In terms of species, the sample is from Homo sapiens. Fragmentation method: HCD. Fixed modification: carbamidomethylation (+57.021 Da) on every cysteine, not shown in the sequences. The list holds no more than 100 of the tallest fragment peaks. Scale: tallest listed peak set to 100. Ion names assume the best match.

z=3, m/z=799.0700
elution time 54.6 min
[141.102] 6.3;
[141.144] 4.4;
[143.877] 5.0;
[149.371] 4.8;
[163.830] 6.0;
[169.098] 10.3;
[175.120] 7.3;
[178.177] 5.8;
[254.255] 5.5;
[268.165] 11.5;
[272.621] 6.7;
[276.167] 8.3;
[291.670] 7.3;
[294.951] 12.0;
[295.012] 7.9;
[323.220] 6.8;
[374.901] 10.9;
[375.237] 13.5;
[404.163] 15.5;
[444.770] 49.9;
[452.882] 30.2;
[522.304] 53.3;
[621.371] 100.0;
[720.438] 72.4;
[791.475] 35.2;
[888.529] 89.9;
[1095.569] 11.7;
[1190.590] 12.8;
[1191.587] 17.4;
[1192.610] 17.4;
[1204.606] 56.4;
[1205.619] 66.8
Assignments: 175.12 -> y1 +R, 276.17 -> y2 +T, 375.24 -> y3 +V, 522.30 -> y4 +F, 621.37 -> y5 +V, 720.44 -> y6 +V, 791.48 -> y7 +A, 888.53 -> y8 +P, 444.77 -> y8++, 141.10 -> int PA-CO, 169.10 -> int PA, 268.17 -> int PAV
Ranked matches:
1. (ac)-KEYFYTSGKCSNPAVVFVTR, very likely
Modifications: acetylation on the N-terminus
Explained intensity: 60%
Protein match: C-C motif chemokine 5 (CCL5, P13501)
Residues: 48-67
Observed mass: 2394.188 Da